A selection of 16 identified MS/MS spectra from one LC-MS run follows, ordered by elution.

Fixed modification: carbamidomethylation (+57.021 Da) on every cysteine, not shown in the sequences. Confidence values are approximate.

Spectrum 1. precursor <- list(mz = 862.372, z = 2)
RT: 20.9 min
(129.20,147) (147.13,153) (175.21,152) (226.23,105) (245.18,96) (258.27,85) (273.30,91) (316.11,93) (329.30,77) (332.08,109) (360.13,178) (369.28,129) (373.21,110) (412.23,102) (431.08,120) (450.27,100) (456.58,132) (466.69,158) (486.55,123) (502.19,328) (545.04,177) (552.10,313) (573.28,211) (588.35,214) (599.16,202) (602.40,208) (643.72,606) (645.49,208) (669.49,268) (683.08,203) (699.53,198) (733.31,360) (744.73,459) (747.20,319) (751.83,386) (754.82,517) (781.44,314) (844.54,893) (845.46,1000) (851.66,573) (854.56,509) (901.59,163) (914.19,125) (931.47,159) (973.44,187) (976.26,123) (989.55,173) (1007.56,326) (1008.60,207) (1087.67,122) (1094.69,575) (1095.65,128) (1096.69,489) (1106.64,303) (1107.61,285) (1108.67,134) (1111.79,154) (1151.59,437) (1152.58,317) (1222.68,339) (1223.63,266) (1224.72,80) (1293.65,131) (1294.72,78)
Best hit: DEDAAAGSGGADVTSSSAR
Match probability: 90%
Chemical formula: C65H106N22O33
Matched intensity: 29%
Backbone bonds with an ion: 8 of 18
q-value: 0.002
Observed mass: 1722.729 Da
Order taken from the database: D1-E2, G9-A18
Annotation: 175.21 y1, 245.18 b2, 332.08 a3, 360.13 b3, 431.08 b4, 502.19 b5, 573.28 b6, 602.40 a7, 683.08 y16++, 989.55 y11-H2O, 1007.56 y11, 1008.60 y11 isotope, 1094.69 y12, 1095.65 y12 isotope, 1151.59 y13, 1152.58 y13 isotope, 1222.68 y14, 1223.63 y14 isotope, 1293.65 y15, 1294.72 y15 isotope

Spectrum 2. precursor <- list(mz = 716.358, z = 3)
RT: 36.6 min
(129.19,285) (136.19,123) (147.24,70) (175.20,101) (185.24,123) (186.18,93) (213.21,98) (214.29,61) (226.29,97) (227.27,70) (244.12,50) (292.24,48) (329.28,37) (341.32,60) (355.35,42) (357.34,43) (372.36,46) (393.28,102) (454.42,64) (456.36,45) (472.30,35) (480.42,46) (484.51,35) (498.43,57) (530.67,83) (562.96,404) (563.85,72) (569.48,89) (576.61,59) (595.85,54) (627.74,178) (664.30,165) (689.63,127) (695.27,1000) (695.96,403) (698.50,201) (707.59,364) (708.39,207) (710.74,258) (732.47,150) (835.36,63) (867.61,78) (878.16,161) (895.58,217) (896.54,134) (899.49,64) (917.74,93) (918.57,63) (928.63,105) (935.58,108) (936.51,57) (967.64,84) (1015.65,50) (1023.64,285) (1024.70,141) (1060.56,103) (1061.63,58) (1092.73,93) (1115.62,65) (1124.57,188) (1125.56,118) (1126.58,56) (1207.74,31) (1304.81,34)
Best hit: RVEAIYYKPQEVYDAM(+15.99)R
Match probability: 99%
Chemical formula: C96H147N25O29S
Matched intensity: 38%
Backbone bonds with an ion: 9 of 16
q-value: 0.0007
Observed mass: 2146.052 Da
Order taken from the database: R1-A4, P9-Q10, V12-D14, A15-M16
Annotation: 129.19 a1, 136.19 imm Y, 175.20 y1, 357.34 a3, 393.28 y3, 456.36 b4, 562.96 y9++, 569.48 b5, 689.63 b11++, 710.74 precursor-H2O+++, 732.47 b6, 867.61 a7, 878.16 b14++, 895.58 b7, 896.54 b7 isotope, 899.49 y7, 1023.64 b8, 1024.70 b8 isotope, 1124.57 y9, 1125.56 y9 isotope

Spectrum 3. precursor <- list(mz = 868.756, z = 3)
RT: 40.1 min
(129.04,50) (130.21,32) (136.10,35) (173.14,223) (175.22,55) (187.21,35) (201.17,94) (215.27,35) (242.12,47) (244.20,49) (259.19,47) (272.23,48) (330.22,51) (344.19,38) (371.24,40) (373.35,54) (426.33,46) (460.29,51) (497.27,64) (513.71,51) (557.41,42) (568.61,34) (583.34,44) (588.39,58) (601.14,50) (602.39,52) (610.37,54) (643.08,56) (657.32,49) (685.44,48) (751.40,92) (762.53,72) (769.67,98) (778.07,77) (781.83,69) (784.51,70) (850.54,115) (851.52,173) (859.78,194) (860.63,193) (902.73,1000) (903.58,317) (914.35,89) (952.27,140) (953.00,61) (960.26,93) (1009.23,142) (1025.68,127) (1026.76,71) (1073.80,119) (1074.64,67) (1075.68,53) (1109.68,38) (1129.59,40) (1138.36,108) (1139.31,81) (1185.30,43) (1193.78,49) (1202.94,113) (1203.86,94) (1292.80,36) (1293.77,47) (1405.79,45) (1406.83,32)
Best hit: SIEEENVPTTVDSGAADTTVKSPEK
Match probability: 99%
Chemical formula: C108H178N28O46
Matched intensity: 40%
Backbone bonds with an ion: 9 of 24
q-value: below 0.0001
Observed mass: 2603.246 Da
Order taken from the database: S1-I2, E5-N6, P8-V11, D12-T19, V20-K21, P23-K25
Annotation: 129.04 y1-H2O, 173.14 a2, 187.21 y3++, 201.17 b2, 259.19 y2-NH3, 330.22 b3, 344.19 y6++, 373.35 y3, 460.29 y4, 902.73 y18++, 952.27 y19++, 1009.23 y20++ or b20++, 1073.80 y21++, 1138.36 y22++, 1202.94 y23++, 1405.79 y14, 1406.83 y14 isotope

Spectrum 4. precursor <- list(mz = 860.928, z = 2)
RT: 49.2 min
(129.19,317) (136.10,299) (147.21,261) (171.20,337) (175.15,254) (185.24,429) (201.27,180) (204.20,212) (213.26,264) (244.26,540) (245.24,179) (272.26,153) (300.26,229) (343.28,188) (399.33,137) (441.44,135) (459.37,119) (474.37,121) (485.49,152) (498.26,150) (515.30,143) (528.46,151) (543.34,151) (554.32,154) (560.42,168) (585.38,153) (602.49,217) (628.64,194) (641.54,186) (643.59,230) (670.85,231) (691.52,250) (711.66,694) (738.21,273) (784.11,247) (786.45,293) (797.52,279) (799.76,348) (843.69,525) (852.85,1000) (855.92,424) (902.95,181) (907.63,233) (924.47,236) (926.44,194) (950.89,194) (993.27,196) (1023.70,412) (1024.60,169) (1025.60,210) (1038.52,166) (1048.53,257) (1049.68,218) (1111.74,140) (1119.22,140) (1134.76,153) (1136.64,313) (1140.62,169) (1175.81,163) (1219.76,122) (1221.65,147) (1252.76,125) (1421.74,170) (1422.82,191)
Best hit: VAEPSTIVDM(+15.99)TGPYPK
Match probability: 90%
Chemical formula: C76H121N17O26S
Matched intensity: 37%
Backbone bonds with an ion: 7 of 15
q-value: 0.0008
Observed mass: 1719.841 Da
Order taken from the database: V1-A2, P4-T6, D9-Y14
Annotation: 129.19 y1-H2O, 136.10 imm Y, 147.21 y1, 171.20 b2, 244.26 y2, 272.26 a3, 300.26 b3, 543.34 y5-H2O, 585.38 b6, 711.66 y13++, 797.52 b8, 852.85 precursor-NH3++, 924.47 y8, 1023.70 y9, 1024.60 y9 isotope, 1136.64 y10, 1421.74 y13

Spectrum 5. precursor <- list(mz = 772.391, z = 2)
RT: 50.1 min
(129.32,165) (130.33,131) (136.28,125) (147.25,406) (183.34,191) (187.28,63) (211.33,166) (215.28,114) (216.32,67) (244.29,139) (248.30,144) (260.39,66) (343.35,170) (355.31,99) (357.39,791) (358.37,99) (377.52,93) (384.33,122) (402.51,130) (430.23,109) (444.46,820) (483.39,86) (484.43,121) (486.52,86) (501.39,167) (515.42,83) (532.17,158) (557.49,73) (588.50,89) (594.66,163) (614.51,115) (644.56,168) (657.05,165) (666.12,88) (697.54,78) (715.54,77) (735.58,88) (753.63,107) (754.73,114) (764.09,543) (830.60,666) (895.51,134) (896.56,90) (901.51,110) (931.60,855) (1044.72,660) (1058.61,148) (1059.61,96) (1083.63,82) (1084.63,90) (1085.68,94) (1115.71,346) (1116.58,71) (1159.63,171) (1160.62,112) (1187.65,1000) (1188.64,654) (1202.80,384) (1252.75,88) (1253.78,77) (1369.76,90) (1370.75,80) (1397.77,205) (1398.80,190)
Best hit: RGFVQFCYEPIK
Match probability: 99%
Chemical formula: C72H106N18O18S
Matched intensity: 39%
Backbone bonds with an ion: 9 of 11
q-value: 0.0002
Observed mass: 1542.767 Da
Order taken from the database: R1-G2, F3-V4
Annotation: 129.32 a1 or y1-H2O, 136.28 imm Y, 147.25 y1, 260.39 y2, 343.35 b3-H2O, 357.39 y3, 358.37 y3 isotope, 486.52 y4, 588.50 b5, 657.05 y10-H2O++, 666.12 y10++, 735.58 b6, 895.51 b7, 896.56 b7 isotope, 1058.61 b8, 1059.61 b8 isotope, 1084.63 y8, 1159.63 a9, 1187.65 b9, 1188.64 b9 isotope, 1369.76 y11-H2O or a11, 1397.77 b11, 1398.80 b11 isotope

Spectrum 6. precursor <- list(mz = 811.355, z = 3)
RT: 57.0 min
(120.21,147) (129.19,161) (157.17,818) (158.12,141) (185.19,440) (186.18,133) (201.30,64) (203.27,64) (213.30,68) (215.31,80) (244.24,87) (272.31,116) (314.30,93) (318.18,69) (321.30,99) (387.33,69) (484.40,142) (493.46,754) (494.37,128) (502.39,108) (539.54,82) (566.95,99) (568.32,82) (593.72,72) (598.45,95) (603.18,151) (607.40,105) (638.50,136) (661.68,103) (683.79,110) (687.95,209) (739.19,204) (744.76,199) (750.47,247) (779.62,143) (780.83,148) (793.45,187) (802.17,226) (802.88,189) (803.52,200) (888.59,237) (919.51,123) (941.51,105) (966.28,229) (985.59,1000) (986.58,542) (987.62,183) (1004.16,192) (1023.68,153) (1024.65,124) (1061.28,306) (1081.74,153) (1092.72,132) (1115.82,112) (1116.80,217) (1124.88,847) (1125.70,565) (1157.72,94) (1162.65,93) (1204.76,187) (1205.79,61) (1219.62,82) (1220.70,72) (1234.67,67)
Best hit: ALSDDCEQFM(+15.99)SFPPGHIYSSK
Match probability: 99%
Chemical formula: C106H154N26O36S2
Matched intensity: 52%
Backbone bonds with an ion: 12 of 20
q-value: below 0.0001
Observed mass: 2431.043 Da
Order taken from the database: A1-L2, C6-Q8, P14-I17, S19-K21
Annotation: 120.21 imm F, 129.19 y1-H2O, 157.17 a2, 185.19 b2, 244.24 a3, 272.31 b3, 321.30 y3, 387.33 b4, 484.40 y4, 493.46 y9++, 502.39 b5, 566.95 y10++, 598.45 b10-H2O++, 607.40 b10++, 683.79 y12++, 888.59 y8, 919.51 b8, 966.28 y16++ or b17-H2O++, 985.59 y9, 986.58 y9 isotope, 1023.68 y17++, 1124.88 y19++, 1219.62 y11, 1220.70 y11 isotope

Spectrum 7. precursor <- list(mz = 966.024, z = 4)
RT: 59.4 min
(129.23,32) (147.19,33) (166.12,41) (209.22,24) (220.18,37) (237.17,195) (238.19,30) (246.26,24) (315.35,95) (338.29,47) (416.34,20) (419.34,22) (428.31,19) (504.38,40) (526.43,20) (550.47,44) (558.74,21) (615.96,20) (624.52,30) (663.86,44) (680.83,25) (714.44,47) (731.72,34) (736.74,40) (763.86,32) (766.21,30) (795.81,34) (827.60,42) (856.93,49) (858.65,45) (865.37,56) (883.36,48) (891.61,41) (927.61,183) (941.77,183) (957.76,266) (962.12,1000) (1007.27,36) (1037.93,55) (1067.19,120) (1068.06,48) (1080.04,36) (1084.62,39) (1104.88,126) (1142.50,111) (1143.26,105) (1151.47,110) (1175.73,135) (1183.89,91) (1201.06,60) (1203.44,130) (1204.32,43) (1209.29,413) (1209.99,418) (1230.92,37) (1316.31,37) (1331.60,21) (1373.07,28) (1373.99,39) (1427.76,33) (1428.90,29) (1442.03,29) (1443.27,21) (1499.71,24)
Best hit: VHTVLISTQHDETVTNDEIAADLKEHVIKPVIPAK
Match probability: 99%
Chemical formula: C171H282N46O55
Matched intensity: 35%
Backbone bonds with an ion: 12 of 34
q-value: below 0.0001
Species: Arabidopsis thaliana
Observed mass: 3860.067 Da
Order taken from the database: V1-H2, V4-L5, I6-Q9, H10-T13, T15-D22, L23-K24, E25-K29, P30-V31, P33-A34
Annotation: 129.23 y1-H2O, 147.19 y1, 209.22 a2, 237.17 b2, 315.35 y3, 338.29 b3, 419.34 b4-H2O, 428.31 y4, 550.47 b5, 615.96 y11++, 624.52 y6, 736.74 y13++, 1067.19 b19++ or y29+++, 1104.88 y30+++, 1142.50 y31+++ or y21-H2O++, 1151.47 y21++, 1175.73 y32+++, 1201.06 y22++, 1203.44 y33-H2O+++ or y33-NH3+++, 1209.29 y33+++, 1230.92 y11, 1442.03 y26++

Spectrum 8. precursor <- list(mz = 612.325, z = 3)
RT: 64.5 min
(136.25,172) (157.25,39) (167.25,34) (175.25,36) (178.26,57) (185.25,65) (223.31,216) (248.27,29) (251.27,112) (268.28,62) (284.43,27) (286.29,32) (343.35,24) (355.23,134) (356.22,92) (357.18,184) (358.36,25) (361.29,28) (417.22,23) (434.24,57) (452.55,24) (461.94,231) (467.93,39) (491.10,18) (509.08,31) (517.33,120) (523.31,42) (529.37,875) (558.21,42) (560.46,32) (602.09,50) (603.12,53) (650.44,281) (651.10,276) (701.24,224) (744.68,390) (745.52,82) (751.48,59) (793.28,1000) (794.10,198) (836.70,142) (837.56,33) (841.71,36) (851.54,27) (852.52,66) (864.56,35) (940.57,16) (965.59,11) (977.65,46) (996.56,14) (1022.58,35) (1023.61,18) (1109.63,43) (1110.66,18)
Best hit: YSPSTPWIIRPFQSR
Match probability: 99%
Chemical formula: C86H127N23O22
Matched intensity: 55%
Backbone bonds with an ion: 8 of 14
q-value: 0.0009
Species: Arabidopsis thaliana
Observed mass: 1833.953 Da
Order taken from the database: T5-P6, I9-S14
Annotation: 136.25 imm Y, 175.25 y1, 251.27 b2, 417.22 b4-H2O, 452.55 y7++, 461.94 y11-H2O+++ or y11-NH3+++, 509.08 y8++, 529.37 y13+++, 602.09 y9++, 701.24 y11++, 744.68 y12++, 793.28 y13++, 836.70 y14++

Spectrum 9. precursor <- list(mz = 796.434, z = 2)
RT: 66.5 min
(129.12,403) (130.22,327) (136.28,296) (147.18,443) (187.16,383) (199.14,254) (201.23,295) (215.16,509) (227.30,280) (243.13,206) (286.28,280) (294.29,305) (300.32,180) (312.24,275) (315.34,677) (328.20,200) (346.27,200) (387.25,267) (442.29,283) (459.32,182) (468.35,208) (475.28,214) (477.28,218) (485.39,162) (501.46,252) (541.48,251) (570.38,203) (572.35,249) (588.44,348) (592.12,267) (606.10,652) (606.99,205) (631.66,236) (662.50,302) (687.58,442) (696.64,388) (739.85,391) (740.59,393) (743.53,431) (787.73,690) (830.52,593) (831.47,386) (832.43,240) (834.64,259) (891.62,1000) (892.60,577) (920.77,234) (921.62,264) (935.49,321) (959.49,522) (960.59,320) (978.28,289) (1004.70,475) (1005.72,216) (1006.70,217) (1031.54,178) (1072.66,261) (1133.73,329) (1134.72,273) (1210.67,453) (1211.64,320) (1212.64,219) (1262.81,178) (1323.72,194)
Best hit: LSEEEIGGLKELFK
Match probability: 99%
Chemical formula: C72H118N16O24
Matched intensity: 36%
Backbone bonds with an ion: 9 of 13
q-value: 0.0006
Observed mass: 1590.853 Da
Order taken from the database: G8-L12
Annotation: 129.12 y1-H2O, 147.18 y1, 201.23 b2, 294.29 y2, 312.24 b3-H2O, 442.29 b4-NH3, 459.32 b4, 570.38 b5-H2O, 588.44 b5, 696.64 y12++, 739.85 y13++, 787.73 precursor-H2O++, 834.64 y7, 891.62 y8, 892.60 y8 isotope, 1004.70 y9, 1005.72 y9 isotope, 1133.73 y10, 1134.72 y10 isotope, 1262.81 y11

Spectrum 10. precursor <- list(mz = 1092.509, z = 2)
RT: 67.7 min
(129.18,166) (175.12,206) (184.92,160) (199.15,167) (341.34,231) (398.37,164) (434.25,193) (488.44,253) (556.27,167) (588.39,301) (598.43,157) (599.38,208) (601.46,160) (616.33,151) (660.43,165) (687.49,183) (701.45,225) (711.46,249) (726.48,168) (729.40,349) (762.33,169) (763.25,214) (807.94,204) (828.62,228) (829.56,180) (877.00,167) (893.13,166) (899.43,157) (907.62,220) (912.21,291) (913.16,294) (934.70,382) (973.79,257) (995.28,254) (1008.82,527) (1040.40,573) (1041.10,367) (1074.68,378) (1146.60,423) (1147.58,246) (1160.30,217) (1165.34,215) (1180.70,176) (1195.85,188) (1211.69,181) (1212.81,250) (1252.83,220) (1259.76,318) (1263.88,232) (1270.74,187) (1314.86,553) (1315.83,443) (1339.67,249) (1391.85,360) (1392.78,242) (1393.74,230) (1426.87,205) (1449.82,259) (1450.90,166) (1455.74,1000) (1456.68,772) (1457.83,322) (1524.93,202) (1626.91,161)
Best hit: TLQSEGLPVLGDASESDYM(+15.99)R
Match probability: 90%
Chemical formula: C91H146N24O36S
Matched intensity: 31%
Backbone bonds with an ion: 6 of 19
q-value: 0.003
Observed mass: 2183.003 Da
Order taken from the database: T1-G6, P8-V9, G11-E15, S16-M19
Annotation: 175.12 y1, 588.39 a6, 598.43 b6-H2O, 599.38 b6-NH3, 616.33 b6, 687.49 y5, 701.45 a7, 711.46 b7-H2O, 729.40 b7, 907.62 b9-H2O, 1146.60 y10, 1147.58 y10 isotope, 1259.76 y11, 1263.88 b13-H2O, 1455.74 y13, 1456.68 y13 isotope

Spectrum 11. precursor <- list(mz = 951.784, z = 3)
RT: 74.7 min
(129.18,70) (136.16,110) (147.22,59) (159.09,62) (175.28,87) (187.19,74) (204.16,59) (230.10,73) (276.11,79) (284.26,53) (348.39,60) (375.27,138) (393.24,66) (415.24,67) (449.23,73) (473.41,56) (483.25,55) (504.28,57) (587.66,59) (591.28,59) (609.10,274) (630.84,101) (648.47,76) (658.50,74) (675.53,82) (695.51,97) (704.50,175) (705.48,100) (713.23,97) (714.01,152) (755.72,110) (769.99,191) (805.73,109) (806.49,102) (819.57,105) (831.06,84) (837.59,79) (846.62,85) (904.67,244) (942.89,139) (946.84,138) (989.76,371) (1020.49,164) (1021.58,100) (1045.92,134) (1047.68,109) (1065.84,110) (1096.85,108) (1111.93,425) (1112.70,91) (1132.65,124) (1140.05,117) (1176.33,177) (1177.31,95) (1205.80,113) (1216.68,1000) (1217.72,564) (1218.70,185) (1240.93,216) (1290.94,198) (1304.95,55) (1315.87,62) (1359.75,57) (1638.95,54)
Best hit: QHYFVCTGPTSM(+15.99)LVPVDVASGETWR
Match probability: 90%
Chemical formula: C126H189N33O39S2
Matched intensity: 38%
Backbone bonds with an ion: 8 of 24
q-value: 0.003
Observed mass: 2852.330 Da
Order taken from the database: Q1-V5, C6-M12, P15-V16, D17-S20, E22-W24
Annotation: 136.16 imm Y, 159.09 imm W, 175.28 y1, 591.28 y4, 609.10 y11++, 648.47 y5, 658.50 y12++, 675.53 b5, 704.50 b12-H2O++, 713.23 b12++, 769.99 b13++, 819.57 b14++, 1020.49 y9, 1021.58 y9 isotope, 1216.68 y11, 1217.72 y11 isotope, 1315.87 y12

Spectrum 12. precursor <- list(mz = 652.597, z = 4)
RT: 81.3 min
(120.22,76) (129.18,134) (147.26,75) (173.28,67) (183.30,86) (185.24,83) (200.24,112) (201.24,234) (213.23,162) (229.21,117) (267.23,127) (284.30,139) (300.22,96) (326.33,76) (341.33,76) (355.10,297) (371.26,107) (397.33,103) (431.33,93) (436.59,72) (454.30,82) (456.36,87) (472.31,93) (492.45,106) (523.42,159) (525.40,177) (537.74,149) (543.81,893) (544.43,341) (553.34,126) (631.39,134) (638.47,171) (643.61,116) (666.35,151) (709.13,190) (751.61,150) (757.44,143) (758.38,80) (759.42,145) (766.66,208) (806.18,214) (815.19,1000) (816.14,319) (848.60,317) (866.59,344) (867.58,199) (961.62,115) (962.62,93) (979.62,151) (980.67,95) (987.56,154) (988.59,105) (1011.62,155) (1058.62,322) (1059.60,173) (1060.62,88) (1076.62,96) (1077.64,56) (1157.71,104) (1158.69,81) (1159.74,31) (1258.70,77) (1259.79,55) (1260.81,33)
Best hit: EVLKAPLDLPDSATVADLQEAFHK
Match probability: 99%
Chemical formula: C117H187N29O38
Matched intensity: 64%
Backbone bonds with an ion: 16 of 23
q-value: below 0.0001
Observed mass: 2606.359 Da
Order taken from the database: E1-V2, L3-P6, S12-A13, D17-L18, E20-A21
Annotation: 120.22 imm F, 129.18 y1-H2O, 147.26 y1, 201.24 a2, 229.21 b2, 267.23 y2-NH3, 284.30 y2, 431.33 y3, 523.42 b5-H2O, 543.81 y15+++, 631.39 y5, 638.47 b6, 709.13 y13++, 751.61 b7, 757.44 y14-H2O++, 759.42 y6, 766.66 y14++ or b15-H2O++, 815.19 y15++, 848.60 b8-H2O, 866.59 b8, 867.58 b8 isotope, 961.62 b9-H2O, 979.62 b9, 980.67 b9 isotope, 987.56 y8, 988.59 y8 isotope, 1058.62 y9, 1059.60 y9 isotope, 1076.62 b10, 1077.64 b10 isotope, 1157.71 y10, 1158.69 y10 isotope, 1258.70 y11, 1259.79 y11 isotope

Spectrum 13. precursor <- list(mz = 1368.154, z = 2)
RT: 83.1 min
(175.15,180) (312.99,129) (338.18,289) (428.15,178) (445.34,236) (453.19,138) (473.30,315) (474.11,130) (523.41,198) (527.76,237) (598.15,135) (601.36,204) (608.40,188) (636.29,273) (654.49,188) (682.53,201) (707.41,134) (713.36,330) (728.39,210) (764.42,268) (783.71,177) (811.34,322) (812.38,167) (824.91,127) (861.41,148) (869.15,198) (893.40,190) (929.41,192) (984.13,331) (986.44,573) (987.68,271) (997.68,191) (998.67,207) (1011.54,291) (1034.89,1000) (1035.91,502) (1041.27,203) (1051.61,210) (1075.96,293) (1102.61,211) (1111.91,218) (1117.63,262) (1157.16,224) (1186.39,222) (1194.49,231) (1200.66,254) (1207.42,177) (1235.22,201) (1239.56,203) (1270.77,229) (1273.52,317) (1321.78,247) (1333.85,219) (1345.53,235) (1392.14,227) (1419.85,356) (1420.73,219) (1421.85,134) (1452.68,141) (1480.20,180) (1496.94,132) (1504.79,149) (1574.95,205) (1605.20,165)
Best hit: SGSIQYQPTGGGIYLDTSVMQVDYR
Match probability: 90%
Chemical formula: C119H183N31O41S
Matched intensity: 21%
Backbone bonds with an ion: 8 of 24
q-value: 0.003
Observed mass: 2734.293 Da
Order taken from the database: S1-Q5, T9-V19, M20-V22
Annotation: 175.15 y1, 338.18 y2, 453.19 y3, 473.30 b5, 474.11 b5 isotope, 636.29 b6, 764.42 b7, 811.34 y6, 812.38 y6 isotope, 861.41 b8, 893.40 y7-NH3, 986.44 y18++, 1504.79 b15-H2O

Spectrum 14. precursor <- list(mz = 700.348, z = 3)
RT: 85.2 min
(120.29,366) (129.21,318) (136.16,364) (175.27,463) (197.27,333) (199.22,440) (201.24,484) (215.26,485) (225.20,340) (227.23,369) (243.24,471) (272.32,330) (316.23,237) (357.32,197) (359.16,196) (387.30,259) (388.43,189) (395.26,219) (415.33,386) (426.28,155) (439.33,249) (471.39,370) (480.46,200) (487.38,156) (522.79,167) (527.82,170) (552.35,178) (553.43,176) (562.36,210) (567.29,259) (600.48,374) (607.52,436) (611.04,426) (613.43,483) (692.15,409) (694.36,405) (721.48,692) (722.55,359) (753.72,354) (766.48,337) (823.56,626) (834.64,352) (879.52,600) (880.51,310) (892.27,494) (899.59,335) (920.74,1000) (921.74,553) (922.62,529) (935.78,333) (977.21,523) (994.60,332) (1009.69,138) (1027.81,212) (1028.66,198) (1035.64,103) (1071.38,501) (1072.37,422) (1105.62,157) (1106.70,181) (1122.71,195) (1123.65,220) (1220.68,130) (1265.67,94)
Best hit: DLPVHGFLPECLNGEFVR
Match probability: 99%
Chemical formula: C95H143N25O27S
Matched intensity: 28%
Backbone bonds with an ion: 8 of 17
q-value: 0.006
Observed mass: 2098.022 Da
Order taken from the database: D1-F7, G14-V17
Annotation: 120.29 imm F, 175.27 y1, 201.24 a2, 562.36 b5 or y9++, 607.52 y5, 611.04 y10++, 721.48 y6, 722.55 y6 isotope, 766.48 b7, 834.64 y7, 879.52 b8, 880.51 b8 isotope, 994.60 y8, 1105.62 b10, 1123.65 y9, 1220.68 y10, 1265.67 b11

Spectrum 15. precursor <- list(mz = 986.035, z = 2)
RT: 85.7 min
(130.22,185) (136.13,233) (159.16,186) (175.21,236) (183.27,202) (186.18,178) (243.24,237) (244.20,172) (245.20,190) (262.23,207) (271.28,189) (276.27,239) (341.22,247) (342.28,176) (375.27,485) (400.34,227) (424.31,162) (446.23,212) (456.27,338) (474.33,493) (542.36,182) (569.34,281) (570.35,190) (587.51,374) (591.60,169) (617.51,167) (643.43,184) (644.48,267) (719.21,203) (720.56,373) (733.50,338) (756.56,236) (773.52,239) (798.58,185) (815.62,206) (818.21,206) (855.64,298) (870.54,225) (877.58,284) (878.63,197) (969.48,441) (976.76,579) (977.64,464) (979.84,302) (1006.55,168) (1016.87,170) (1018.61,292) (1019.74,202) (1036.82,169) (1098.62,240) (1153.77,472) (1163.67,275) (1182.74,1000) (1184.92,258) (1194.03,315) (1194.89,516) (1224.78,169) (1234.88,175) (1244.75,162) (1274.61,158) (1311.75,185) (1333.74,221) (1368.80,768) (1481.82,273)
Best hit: VSGILFSNPSNPVGNILSR
Match probability: 90%
Chemical formula: C87H143N25O27
Matched intensity: 20%
Backbone bonds with an ion: 7 of 18
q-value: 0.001
Observed mass: 1970.055 Da
Order taken from the database: V1-F6, S7-N8, P9-S10, P12-I16
Annotation: 159.16 a2, 175.21 y1, 245.20 y2-NH3, 262.23 y2, 375.27 y3, 617.51 b6, 855.64 y8, 969.48 y9, 976.76 precursor-H2O++, 1098.62 b11-H2O, 1153.77 y11

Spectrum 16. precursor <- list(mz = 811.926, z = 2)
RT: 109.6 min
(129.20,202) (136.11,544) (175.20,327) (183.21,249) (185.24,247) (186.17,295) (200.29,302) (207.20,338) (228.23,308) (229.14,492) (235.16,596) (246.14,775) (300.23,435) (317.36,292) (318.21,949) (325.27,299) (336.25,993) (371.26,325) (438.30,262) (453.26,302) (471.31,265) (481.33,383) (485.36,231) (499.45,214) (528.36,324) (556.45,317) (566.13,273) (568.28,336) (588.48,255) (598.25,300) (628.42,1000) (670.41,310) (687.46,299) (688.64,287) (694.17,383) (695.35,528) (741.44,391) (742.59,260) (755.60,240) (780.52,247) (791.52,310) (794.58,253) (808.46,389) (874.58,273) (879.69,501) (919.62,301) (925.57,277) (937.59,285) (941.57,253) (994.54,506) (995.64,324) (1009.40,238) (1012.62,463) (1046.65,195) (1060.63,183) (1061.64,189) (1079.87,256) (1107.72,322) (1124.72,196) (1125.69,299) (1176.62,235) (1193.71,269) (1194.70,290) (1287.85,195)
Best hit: AYTYPINIQELANL
Match probability: 99%
Chemical formula: C75H115N17O23
Matched intensity: 31%
Backbone bonds with an ion: 7 of 13
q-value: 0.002
Observed mass: 1621.837 Da
Order taken from the database: A1-Y2, P5-I8, Q9-E10, N13-L14
Annotation: 136.11 imm Y, 207.20 a2, 228.23 y2-H2O, 235.16 b2, 246.14 y2, 317.36 y3, 318.21 b3-H2O, 336.25 b3, 471.31 a4, 481.33 b4-H2O, 499.45 b4, 687.46 y6, 1046.65 b9-H2O, 1124.72 y10, 1176.62 b10-NH3, 1193.71 b10, 1287.85 y11

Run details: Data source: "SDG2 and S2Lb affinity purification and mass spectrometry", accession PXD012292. The sample analysed here came from Arabidopsis thaliana. Affinity purification-mass spectrometry was used to identify proteins interacting with the Arabidopsis histone H3K4 methyltransferase SDG2 and the COMPASS-like subunit S2Lb. Immunoprecipitates from myc-SDG2 and S2Lb-GFP expressing seedlings were compared with wild-type seedling controls across biological replicates. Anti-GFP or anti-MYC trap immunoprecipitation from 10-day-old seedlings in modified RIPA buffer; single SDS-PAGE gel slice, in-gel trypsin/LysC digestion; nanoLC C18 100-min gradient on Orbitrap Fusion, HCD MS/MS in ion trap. Experimental condition: material: seedlings; time: 10 days old. The enzyme used for digestion was trypsin. Measured on Orbitrap Fusion. Fragments were measured at unit resolution, so match them within 0.5 m/z.